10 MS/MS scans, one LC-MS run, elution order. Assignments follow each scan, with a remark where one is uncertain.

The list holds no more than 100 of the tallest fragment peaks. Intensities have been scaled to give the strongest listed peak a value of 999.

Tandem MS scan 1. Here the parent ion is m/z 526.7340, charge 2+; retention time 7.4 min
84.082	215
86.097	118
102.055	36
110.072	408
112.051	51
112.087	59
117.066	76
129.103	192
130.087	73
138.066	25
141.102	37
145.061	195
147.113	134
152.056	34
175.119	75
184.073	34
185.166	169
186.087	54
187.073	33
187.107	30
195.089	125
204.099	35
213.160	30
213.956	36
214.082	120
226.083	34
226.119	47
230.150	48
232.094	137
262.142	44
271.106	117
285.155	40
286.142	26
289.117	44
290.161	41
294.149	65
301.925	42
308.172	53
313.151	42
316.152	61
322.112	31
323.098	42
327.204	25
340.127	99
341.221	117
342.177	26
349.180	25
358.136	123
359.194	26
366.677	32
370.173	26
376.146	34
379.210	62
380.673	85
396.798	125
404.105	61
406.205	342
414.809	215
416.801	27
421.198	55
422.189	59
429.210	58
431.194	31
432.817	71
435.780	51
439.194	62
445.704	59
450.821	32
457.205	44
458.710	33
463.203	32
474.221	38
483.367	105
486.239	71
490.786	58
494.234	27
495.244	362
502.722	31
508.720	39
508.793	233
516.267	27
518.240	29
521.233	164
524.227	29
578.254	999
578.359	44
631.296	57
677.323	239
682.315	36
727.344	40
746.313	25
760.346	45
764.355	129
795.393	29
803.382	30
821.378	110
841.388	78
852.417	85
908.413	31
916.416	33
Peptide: SGSGSVGN(+0.98)GSSR
How sure: very high, 99%
Alternatives: none
Mods: deamidation on N8 | Elemental formula: C38H65N15O20 | Intensity explained: 37% | Protein: Bcl-2-associated transcription factor 1 (BCLAF1, Q9NYF8)
Peak labels:
mz,ion
112.087,immonium R-NH3
117.066,a2
145.061,b2
175.119,y1
204.099,a3
214.082,b3-H2O
232.094,b3
271.106,b4-H2O
289.117,b4
349.180,y3
358.136,b5-H2O
376.146,b5
406.205,y4
445.704,y10-H2O 2+
457.205,b6-H2O
521.233,y5
578.254,y6
677.323,y7
764.355,y8
821.378,y9
908.413,y10

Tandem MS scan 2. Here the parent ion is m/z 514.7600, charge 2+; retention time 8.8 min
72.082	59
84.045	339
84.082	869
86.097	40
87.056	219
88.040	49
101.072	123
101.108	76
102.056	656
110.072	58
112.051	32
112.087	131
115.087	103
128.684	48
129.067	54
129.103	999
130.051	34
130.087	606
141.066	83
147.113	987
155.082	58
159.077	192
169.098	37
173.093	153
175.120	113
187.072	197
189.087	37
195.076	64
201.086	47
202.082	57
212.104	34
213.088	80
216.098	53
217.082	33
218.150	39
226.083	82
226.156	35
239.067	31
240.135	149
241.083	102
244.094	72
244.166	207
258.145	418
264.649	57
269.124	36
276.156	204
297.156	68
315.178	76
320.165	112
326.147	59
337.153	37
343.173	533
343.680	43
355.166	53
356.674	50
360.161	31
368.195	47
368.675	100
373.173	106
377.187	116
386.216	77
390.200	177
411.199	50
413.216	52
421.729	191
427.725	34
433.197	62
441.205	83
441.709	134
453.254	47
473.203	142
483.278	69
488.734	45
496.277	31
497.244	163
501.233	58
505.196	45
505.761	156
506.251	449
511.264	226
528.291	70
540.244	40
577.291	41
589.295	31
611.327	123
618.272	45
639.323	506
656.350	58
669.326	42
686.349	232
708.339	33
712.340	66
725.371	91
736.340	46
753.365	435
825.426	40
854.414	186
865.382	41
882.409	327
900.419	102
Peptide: GERPAQNEK
How sure: very high, 99%
Alternatives: none
Mods: none | Elemental formula: C41H69N15O16 | Intensity explained: 78% | Protein: Heterogeneous nuclear ribonucleoprotein M (HNRNPM, P52272)
Peak labels:
mz,ion
84.045,immonium E-H2O
84.082,immonium K-NH3
87.056,immonium N
101.072,immonium Q
101.108,immonium K
102.056,immonium E
112.087,immonium R-NH3
129.103,y1-H2O
130.087,y1-NH3
147.113,y1
159.077,a2
169.098,internal PA
187.072,b2
212.104,b4-NH3 2+
216.098,internal NE-CO
226.083,internal NE-H2O
244.094,internal NE
258.145,y2-H2O
276.156,y2
297.156,internal PAQ
315.178,a3
320.165,b6 2+
326.147,b3-NH3
343.173,b3
343.680,y6 2+
368.675,b7-NH3 2+
373.173,y3-NH3
377.187,b7 2+
390.200,y3
411.199,internal PAQN
413.216,y7-NH3 2+
421.729,y7 2+
433.197,b8-NH3 2+
441.709,b8 2+
501.233,y4-NH3
505.761,precursor-H2O 2+
506.251,precursor-NH3 2+
511.264,b5
540.244,internal PAQNE
589.295,y5
611.327,a6
639.323,b6
669.326,y6-NH3
686.349,y6
725.371,a7
736.340,b7-NH3
753.365,b7
825.426,y7-NH3
854.414,a8
865.382,b8-NH3
882.409,b8

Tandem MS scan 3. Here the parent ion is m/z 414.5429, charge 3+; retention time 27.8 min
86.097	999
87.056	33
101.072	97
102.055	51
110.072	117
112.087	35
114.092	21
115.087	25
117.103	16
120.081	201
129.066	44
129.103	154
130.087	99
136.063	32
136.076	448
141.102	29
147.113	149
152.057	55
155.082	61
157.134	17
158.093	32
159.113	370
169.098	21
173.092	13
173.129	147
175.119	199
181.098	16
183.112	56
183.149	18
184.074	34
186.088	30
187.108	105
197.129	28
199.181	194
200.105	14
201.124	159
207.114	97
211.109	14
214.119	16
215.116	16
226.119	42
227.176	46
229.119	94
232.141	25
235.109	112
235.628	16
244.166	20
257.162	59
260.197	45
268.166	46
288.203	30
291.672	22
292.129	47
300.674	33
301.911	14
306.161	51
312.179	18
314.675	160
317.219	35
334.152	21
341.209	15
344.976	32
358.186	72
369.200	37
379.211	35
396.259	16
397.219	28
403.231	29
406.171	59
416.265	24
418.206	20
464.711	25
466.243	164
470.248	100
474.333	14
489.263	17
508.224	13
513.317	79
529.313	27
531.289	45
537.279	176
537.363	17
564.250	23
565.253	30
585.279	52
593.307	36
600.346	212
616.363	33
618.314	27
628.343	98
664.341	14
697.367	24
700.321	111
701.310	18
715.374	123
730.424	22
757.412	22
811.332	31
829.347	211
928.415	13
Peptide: ILSVEDDTGHR
How sure: high, 95%
Alternatives: none
Mods: none | Elemental formula: C51H84N16O20 | Intensity explained: 31% | Protein: Stalled ribosome sensor GCN1 (GCN1, Q92616)
Peak labels:
mz,ion
86.097,immonium L/I
102.055,immonium E
110.072,immonium H
112.087,immonium R-NH3
158.093,y1-NH3
175.119,y1
199.181,a2
227.176,b2
235.628,y4 2+
312.179,y2
369.200,y3
406.171,y7-H2O 2+
464.711,y8 2+
470.248,y4
508.224,y9 2+
585.279,y5
811.332,y7-H2O
829.347,y7
928.415,y8

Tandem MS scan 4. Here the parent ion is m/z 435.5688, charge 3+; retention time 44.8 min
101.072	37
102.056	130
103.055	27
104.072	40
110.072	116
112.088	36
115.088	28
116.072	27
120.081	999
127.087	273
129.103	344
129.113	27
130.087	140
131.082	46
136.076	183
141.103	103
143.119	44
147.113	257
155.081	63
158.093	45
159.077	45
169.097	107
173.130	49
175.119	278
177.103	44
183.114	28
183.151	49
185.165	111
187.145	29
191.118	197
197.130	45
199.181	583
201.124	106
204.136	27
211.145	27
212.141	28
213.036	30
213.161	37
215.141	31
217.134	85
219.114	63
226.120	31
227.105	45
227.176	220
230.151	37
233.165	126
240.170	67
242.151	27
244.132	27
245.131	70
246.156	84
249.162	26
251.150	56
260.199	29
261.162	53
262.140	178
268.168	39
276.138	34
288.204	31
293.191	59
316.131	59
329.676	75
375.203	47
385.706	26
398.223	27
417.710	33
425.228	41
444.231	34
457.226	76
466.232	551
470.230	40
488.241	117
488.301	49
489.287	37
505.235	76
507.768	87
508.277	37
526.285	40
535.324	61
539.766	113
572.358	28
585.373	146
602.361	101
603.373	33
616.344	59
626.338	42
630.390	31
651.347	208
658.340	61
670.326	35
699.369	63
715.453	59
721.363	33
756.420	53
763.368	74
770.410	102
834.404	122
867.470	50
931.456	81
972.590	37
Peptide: LLFPAM(+15.99)KPEDK
How sure: very high, 99%
Alternatives: none
Mods: oxidation on M6 | Elemental formula: C60H97N13O17S | Intensity explained: 49% | Protein: Lysine--tRNA ligase (KARS1, Q15046)
Peak labels:
mz,ion
102.056,immonium E
120.081,immonium F
129.103,y1-H2O
130.087,y1-NH3
147.113,y1
199.181,a2
227.176,b2
244.132,y2-H2O
262.140,y2
316.131,internal PAM(+15.99)
385.706,y7-CH4SO 2+
417.710,y7 2+
444.231,internal PAM(+15.99)K
457.226,y8-H2O 2+
466.232,y8 2+
470.230,y4-H2O
488.241,y4
507.768,y9-CH4SO 2+
539.766,y9 2+
670.326,internal PAM(+15.99)KPE
699.369,y6-CH4SO
763.368,y6
770.410,y7-CH4SO
834.404,y7
931.456,y8

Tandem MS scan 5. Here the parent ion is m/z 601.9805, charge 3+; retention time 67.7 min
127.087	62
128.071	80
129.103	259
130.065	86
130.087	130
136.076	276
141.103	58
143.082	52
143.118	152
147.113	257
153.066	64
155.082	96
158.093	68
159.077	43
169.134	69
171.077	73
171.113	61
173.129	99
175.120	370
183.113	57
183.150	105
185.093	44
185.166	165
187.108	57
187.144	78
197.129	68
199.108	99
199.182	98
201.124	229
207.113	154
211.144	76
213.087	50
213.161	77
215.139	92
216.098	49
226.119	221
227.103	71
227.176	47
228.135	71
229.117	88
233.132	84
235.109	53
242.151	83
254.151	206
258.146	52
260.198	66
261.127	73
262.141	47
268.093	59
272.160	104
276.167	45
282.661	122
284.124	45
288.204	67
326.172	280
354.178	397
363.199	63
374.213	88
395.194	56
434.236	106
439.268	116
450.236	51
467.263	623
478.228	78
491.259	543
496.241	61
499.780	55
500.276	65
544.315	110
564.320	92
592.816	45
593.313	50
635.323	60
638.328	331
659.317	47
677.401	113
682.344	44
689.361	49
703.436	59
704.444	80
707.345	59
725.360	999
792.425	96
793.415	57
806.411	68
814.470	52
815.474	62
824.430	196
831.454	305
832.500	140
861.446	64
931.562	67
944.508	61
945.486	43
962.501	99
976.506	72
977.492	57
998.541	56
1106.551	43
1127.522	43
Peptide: PQQIPIDSTVSFGASTR
How sure: very high, 99%
Alternatives: none
Mods: none | Elemental formula: C78H126N22O27 | Intensity explained: 43% | Protein: Nuclear inhibitor of protein phosphatase 1 (PPP1R8, Q12972)
Peak labels:
mz,ion
158.093,y1-NH3
175.120,y1
216.098,internal GAS
226.119,b2
276.167,y2
326.172,internal PID
354.178,b3
363.199,y3
434.236,y4
439.268,a4
450.236,b4-NH3
467.263,b4
491.259,y5
564.320,b5
638.328,y6
677.401,b6
707.345,y7-H2O
725.360,y7
792.425,b7
806.411,y8-H2O
824.430,y8
861.446,b8-H2O
962.501,b9-H2O

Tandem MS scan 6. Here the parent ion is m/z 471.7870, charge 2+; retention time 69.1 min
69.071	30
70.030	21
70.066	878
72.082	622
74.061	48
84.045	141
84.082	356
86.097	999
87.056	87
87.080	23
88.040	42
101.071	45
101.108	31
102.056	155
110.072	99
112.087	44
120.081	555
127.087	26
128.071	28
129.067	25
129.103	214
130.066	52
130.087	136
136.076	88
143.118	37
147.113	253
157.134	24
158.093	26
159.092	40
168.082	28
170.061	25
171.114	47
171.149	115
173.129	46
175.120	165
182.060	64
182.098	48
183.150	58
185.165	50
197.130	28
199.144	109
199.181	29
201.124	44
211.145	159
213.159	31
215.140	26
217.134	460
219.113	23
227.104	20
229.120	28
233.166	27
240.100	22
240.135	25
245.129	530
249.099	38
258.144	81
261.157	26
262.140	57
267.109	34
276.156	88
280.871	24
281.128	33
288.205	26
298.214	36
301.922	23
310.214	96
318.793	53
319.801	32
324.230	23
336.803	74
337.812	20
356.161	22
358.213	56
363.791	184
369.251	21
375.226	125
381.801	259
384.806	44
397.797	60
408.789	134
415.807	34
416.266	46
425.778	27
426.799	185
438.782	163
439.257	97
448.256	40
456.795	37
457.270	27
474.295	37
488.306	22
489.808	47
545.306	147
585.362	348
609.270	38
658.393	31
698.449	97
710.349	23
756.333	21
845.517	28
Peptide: PFIPLVEK
How sure: very high, 99%
Alternatives: none
Mods: none | Elemental formula: C47H75N9O11 | Intensity explained: 64% | Protein: Damage-control phosphatase ARMT1 (ARMT1, Q9H993)
Peak labels:
mz,ion
70.066,immonium P
72.082,immonium V
84.045,immonium E-H2O
84.082,immonium K-NH3
86.097,immonium L/I
101.108,immonium K
102.056,immonium E
120.081,immonium F
129.103,y1-H2O
130.087,y1-NH3
147.113,y1
183.150,internal IP-CO
185.165,internal LV-CO
201.124,internal VE-CO
211.145,internal IP
213.159,internal LV
217.134,a2
229.120,internal VE
245.129,b2
258.144,y2-H2O
276.156,y2
310.214,internal PLV
324.230,internal IPL
358.213,b3
375.226,y3
439.257,internal PLVE
488.306,y4
585.362,y5
698.449,y6
845.517,y7

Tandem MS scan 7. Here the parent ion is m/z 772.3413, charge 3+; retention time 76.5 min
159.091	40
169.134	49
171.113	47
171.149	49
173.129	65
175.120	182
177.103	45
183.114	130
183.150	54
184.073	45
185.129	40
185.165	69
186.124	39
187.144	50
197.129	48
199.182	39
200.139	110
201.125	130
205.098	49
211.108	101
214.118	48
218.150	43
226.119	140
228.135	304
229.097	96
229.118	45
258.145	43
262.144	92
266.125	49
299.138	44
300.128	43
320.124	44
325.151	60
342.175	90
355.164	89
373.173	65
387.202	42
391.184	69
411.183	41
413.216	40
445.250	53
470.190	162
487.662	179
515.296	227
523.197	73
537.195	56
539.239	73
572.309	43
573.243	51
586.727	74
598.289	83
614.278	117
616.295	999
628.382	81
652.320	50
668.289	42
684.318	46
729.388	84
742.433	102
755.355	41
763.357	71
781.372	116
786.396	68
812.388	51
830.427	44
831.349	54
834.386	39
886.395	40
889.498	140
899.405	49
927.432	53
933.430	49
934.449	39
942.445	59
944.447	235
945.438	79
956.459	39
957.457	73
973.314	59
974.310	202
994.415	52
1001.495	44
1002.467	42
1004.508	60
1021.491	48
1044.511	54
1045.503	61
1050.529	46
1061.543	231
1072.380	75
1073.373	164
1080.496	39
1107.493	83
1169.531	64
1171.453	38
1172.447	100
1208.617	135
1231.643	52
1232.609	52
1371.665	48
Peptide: INNAC(+57.02)FEAVVVTNTIPQEDK plus an iron(III) ion in place of three protons (+52.911 Da), site not determined
How sure: high, 90%
Alternatives: none
Protein: Ribose-phosphate pyrophosphokinase 1 (PRPS1, P60891)
Peak labels:
mz,ion
200.139,a2
211.108,b2-NH3
228.135,b2
262.144,y2
325.151,b3-NH3
342.175,b3
355.164,internal PQE
373.173,y3-H2O
391.184,y3
413.216,b4
470.190,internal PQED
573.243,b5
598.289,y5-H2O
616.295,y5
729.388,y6
830.427,y7
927.432,y8-NH3
973.314,b8
1045.503,y9
1072.380,b9
1171.453,b10

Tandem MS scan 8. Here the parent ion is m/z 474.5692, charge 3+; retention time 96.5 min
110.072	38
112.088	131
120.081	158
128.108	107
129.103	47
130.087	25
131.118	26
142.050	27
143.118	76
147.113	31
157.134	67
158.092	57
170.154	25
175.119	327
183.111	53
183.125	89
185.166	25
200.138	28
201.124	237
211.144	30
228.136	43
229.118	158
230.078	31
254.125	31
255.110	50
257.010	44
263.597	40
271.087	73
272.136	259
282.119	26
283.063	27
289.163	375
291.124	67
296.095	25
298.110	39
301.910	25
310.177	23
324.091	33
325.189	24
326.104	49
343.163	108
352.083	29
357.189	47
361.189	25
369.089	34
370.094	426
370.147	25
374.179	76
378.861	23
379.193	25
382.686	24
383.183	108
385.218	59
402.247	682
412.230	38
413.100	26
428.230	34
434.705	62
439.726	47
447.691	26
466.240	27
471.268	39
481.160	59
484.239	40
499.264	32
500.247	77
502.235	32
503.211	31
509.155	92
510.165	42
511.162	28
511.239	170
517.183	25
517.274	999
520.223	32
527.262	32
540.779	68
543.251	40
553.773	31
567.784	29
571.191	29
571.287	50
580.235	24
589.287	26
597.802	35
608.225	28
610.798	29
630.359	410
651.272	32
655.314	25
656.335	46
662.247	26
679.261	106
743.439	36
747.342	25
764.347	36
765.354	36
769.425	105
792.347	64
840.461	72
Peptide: no confident match

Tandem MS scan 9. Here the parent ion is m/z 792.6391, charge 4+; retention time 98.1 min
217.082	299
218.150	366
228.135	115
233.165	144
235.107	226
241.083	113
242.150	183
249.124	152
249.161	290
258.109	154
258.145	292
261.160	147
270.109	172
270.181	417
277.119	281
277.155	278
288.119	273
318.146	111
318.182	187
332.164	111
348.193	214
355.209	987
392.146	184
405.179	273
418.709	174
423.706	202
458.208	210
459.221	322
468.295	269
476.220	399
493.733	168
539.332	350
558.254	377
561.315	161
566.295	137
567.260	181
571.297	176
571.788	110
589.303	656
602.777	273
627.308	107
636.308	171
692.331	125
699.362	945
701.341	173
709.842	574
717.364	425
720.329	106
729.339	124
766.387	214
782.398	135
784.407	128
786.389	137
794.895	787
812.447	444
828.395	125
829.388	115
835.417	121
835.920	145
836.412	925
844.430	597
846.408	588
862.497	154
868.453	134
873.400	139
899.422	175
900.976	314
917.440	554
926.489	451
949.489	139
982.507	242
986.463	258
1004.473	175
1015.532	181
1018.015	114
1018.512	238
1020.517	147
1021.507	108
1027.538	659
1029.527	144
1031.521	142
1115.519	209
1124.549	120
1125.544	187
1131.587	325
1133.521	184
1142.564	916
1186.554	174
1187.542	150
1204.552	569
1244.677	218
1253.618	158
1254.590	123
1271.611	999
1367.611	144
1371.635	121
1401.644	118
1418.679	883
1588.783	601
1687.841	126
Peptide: SAVM(+15.99)ALQEASEAYLVGLFEDTNLC(+57.02)AIHAK
How sure: very high, 99%
Alternatives: none
Mods: oxidation on M4 and carbamidomethylation on C24 | Elemental formula: C138H219N35O46S2 | Intensity explained: 78% | Protein: Histone H3.2 (H3C15, Q71DI3)
Peak labels:
mz,ion
217.082,internal SE
218.150,y2
228.135,internal NL
233.165,internal LF-CO
235.107,internal AY
242.150,internal LQ
249.124,internal FE-CO
249.161,internal YL-CO
258.109,internal QE
258.145,b3
261.160,internal LF
270.109,internal EAS-H2O
270.181,internal LVG
277.119,internal FE
277.155,internal YL
288.119,internal EAS
318.182,internal GLF
332.164,internal M(+15.99)AL
348.193,internal AYL
355.209,y3
392.146,internal FED
405.179,b4
458.208,b5-H2O
468.295,y4
476.220,b5
539.332,y5
571.297,b6-H2O
571.788,y10 2+
589.303,b6
627.308,y11-H2O 2+
636.308,y11 2+
699.362,y6
709.842,y12 2+
717.364,b7
766.387,y13 2+
786.389,y14-NH3 2+
794.895,y14 2+
812.447,y7
828.395,b8-H2O
829.388,b8-NH3
835.417,y15-H2O 2+
835.920,y15-NH3 2+
844.430,y15 2+
846.408,b8
899.422,b9-H2O
900.976,y16 2+
917.440,b9
926.489,y8
982.507,y17 2+
986.463,b10-H2O
1004.473,b10
1018.015,y18 2+
1018.512,y18 2+ isotope
1027.538,y9
1115.519,b11-H2O
1124.549,y10-H2O
1125.544,y10-NH3
1133.521,b11
1142.564,y10
1186.554,b12-H2O
1204.552,b12
1254.590,y11-NH3
1271.611,y11
1367.611,b13
1401.644,y12-NH3
1418.679,y12
1588.783,y14
1687.841,y15

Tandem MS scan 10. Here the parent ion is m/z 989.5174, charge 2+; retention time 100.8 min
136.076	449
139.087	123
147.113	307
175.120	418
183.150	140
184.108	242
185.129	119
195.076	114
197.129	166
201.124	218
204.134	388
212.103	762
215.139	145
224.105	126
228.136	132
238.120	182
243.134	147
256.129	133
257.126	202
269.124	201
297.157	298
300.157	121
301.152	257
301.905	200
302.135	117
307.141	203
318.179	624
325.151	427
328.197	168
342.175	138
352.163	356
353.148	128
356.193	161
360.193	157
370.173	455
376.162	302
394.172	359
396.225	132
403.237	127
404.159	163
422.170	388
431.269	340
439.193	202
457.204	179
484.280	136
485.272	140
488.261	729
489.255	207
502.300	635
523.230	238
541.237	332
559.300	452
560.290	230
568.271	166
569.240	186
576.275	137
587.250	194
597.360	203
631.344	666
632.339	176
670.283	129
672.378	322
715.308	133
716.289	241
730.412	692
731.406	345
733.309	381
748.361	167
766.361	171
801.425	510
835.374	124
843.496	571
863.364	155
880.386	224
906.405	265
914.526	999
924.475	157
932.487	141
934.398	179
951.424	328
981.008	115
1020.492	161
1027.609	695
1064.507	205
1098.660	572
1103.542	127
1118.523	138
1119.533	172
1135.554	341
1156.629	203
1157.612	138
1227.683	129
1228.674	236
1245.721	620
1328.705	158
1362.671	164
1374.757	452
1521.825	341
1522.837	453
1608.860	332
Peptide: no peptide assigned

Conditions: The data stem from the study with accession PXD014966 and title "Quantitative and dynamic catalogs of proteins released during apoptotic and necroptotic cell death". The biological material was derived from Homo sapiens. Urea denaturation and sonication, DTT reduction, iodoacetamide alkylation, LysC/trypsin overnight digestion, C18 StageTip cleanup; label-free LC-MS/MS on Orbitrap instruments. Sample conditions: time: 1 h; method: label-free. Digestion was done with trypsin. The method of fragmentation was HCD.